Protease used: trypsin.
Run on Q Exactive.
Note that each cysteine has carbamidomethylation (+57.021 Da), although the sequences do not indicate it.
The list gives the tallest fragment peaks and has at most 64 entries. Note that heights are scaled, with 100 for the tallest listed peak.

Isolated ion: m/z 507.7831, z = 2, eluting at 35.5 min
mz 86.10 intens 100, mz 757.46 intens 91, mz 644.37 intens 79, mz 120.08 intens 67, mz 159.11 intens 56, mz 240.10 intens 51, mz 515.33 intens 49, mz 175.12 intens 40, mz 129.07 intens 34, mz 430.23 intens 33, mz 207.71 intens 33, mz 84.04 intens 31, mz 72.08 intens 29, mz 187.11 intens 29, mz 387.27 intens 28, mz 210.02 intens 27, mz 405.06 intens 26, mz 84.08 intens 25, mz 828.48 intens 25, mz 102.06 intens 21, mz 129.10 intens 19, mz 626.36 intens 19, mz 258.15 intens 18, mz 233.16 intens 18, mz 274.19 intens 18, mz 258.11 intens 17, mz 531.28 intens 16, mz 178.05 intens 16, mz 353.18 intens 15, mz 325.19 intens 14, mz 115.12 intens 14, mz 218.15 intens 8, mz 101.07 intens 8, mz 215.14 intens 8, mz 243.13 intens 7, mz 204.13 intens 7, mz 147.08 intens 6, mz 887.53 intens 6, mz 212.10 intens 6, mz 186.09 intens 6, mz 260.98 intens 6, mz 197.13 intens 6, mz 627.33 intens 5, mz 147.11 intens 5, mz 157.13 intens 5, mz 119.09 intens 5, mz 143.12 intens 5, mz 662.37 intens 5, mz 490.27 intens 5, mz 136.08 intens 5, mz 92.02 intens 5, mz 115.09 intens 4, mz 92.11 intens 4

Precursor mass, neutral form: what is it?
(m/z − 1.00728) × 2 = 1013.552 Da.

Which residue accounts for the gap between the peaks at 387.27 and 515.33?
The spacing comes out at 128.06. That corresponds to glutamine (Q), residue mass 128.06.

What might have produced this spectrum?
EQLEQLVR (99%)

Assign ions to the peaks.
y1+ 175.12; y2+ 274.19; y3+ 387.27; y4+ 515.33; y5+ 644.37; y6+ 757.46; b2+ 258.11; y5-H2O+ 626.36; b2-H2O+ 240.10; b3-H2O+ 353.18; a1+ 102.06; internal-LE-CO 215.14; internal-LE 243.13; V immonium 72.08; E-H2O immonium 84.04; L/I immonium 86.10; Q immonium 101.07
Another precursor seems to contribute: SVALLTPDAK, 2+, precursor 507.79. Ions: y1+ 147.11; b2+ 187.11; y2+ 218.15; b3+ 258.15; y4+ 430.23; y5+ 531.28; y8+ 828.48